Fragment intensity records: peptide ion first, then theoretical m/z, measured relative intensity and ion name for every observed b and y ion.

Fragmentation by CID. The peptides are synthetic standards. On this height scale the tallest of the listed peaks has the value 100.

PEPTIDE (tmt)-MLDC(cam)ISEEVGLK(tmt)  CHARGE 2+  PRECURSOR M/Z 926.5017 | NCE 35
361.211	22	b1
376.276	32	y1
474.295	18	b2
489.360	13	y2
546.381	46	y3
589.322	100	b3
645.450	31	y4
689.858	10	y10²⁺
749.352	25	b4
774.492	23	y5
862.436	49	b5
903.535	20	y6
949.468	9	b6
990.567	44	y7
1078.511	22	b7
1103.651	15	y8
1207.554	39	b8
1263.682	89	y9
1306.622	37	b9
1363.644	18	b10
1378.708	27	y10
1476.728	20	b11
1491.793	18	y11

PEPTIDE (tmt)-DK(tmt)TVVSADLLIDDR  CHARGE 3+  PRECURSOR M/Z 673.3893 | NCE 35
290.146	26	y2
345.197	5	b1
351.731	3	b2²⁺
402.255	8	b3²⁺
405.173	2	y3
430.230	3	y7²⁺
451.789	20	b4²⁺
501.323	18	b5²⁺
518.257	3	y4
544.839	9	b6²⁺
580.358	9	b7²⁺
608.333	3	y11²⁺
631.341	5	y5
637.871	100	b8²⁺
658.856	9	y12²⁺
694.414	40	b9²⁺
744.425	15	y6
750.956	34	b10²⁺
803.503	2	b3
807.498	8	b11²⁺
837.485	11	y13²⁺
859.452	5	y7
865.011	95	b12²⁺
902.571	3	b4
922.524	32	b13²⁺
930.489	20	y8
1001.640	2	b5
1017.521	9	y9
1116.589	9	y10

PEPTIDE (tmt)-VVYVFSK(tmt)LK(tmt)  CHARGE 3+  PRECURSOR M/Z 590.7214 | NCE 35
188.642	2	y1²⁺
329.239	28	b1
376.276	27	y1
423.812	6	y3²⁺
428.307	30	b2
467.328	15	y4²⁺
489.360	16	y2
540.863	23	y5²⁺
641.402	24	b7²⁺
671.929	53	y7²⁺
690.439	14	b4
697.944	11	b8²⁺
721.463	100	y8²⁺
837.507	10	b5
846.618	3	y3
924.539	5	b6
933.650	4	y4
1080.718	5	y5
1179.786	1	y6

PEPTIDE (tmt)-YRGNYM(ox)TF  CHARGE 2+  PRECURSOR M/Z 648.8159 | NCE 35
267.134	11	y2
360.703	2	b4²⁺
393.234	4	b1
414.169	4	y3
442.235	10	b5²⁺
452.703	4	y7²⁺
515.753	48	b6²⁺
549.335	78	b2
566.276	100	b7²⁺
577.233	5	y4
606.356	9	b3
720.399	6	b4
748.297	1	y6
883.462	7	b5
904.398	4	y7
1030.498	10	b6
1131.545	2	b7

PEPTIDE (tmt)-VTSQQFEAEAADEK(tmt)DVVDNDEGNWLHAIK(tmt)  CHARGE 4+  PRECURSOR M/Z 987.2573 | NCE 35
329.239	6	b1
349.232	12	y4²⁺
376.276	38	y1
405.774	3	y5²⁺
430.286	5	b2
471.256	3	y10³⁺
489.360	44	y2
498.813	5	y6²⁺
517.318	4	b3
555.835	3	y7²⁺
560.397	48	y3
580.635	1	y13³⁺
584.345	9	y8²⁺
645.377	9	b4
648.867	16	y9²⁺
697.456	75	y4
706.380	3	y10²⁺
763.402	25	y11²⁺
771.086	7	y16³⁺
773.435	15	b5
810.540	24	y5
814.101	4	y17³⁺
820.915	5	y12²⁺
852.443	4	y18³⁺
870.449	10	y13²⁺
876.122	2	y19³⁺
899.801	20	y20³⁺
919.984	15	y14²⁺
920.504	11	b6
942.815	6	y21³⁺
966.494	23	y22³⁺
977.497	7	y15²⁺
996.619	8	y6
997.018	11	b14²⁺
1009.508	5	y23³⁺
1049.547	9	b7
1054.531	35	b15²⁺
1058.531	4	y24³⁺
1101.217	4	y25³⁺
1104.065	35	b16²⁺
1110.662	13	y7
1120.584	14	b8
1129.544	40	b26³⁺
1143.904	8	y26³⁺
1153.599	100	b17²⁺
1167.684	7	y8
1172.914	11	y27³⁺
1190.918	17	b28³⁺
1206.597	12	y28³⁺
1211.113	53	b18²⁺
1220.647	5	y17²⁺
1249.626	10	b9
1268.134	12	b19²⁺
1278.161	7	y18²⁺
1296.726	2	y9
1313.679	6	y19²⁺
1320.663	7	b10
1325.648	42	b20²⁺
1349.198	5	y20²⁺
1390.169	21	b21²⁺
1413.719	3	y21²⁺
1418.680	6	b22²⁺
1449.238	3	y22²⁺
1475.701	32	b23²⁺
1506.727	18	b12
1513.759	1	y23²⁺
1525.796	2	y11
1568.741	14	b24²⁺
1625.283	22	b25²⁺
1635.770	2	b13
1640.823	2	y12
1651.323	1	y25²⁺